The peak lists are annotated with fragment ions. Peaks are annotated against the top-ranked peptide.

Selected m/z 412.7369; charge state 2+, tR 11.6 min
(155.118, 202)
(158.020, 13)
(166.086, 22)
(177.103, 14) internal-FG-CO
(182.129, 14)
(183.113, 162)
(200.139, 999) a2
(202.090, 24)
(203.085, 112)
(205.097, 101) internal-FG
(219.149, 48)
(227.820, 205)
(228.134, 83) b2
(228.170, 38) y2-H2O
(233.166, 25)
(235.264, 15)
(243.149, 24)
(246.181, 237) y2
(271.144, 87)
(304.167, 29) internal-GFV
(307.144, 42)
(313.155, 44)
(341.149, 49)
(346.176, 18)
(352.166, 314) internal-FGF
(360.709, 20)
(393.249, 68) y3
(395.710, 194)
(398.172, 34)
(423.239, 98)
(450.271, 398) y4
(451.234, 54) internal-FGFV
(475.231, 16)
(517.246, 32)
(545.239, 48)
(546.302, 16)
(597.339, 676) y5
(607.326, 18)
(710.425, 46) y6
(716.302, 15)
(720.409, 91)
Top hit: NIFGFVK, high, 99%
Explained intensity: 64%; Cleavages seen: 5 of 6; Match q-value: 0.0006; Precursor neutral mass: 823.459 Da; Order not shown by the fragments: V6-K7

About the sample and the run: Protease: trypsin. Acquisition was done on Orbitrap Exploris 240.